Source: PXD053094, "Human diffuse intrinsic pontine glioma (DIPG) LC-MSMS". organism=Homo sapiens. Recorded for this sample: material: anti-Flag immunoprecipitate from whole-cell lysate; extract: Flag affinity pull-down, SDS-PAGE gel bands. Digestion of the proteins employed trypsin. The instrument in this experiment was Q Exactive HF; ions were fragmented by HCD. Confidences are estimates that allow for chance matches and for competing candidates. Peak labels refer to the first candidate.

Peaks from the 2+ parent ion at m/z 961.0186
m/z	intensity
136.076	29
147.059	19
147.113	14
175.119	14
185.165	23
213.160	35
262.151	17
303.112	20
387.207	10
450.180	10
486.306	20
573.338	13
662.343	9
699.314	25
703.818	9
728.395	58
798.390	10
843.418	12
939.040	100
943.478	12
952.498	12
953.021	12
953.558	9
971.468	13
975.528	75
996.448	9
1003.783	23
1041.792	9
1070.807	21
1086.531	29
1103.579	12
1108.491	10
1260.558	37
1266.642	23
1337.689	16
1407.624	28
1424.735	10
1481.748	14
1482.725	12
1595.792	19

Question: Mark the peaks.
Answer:
y(1)	147.11
y(4)	486.31
y(5)	573.34
y(9)	975.53
y(10)	1103.58
y(11)	1266.64
y(12)	1337.69
y(13)	1424.74
y(14)	1481.75
y(15)	1595.79
y(15)²⁺	798.39
b(2)	213.16
a(2)	185.17
p-NH3²⁺	952.50
Imm-Y	136.08

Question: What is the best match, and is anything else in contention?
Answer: VLINGSAYQPSFASPNKK, very high, 99%

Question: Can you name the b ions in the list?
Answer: b2.

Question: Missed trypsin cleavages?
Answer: The missed-cleavage count is 1, with no cut after K17.

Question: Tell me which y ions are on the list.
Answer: y1, y4, y5, y9, y10, y11, y12, y13, y14 and y15.

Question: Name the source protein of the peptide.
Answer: Isoform A of Protein SON (SON, P18583-2), residues 2089 to 2106.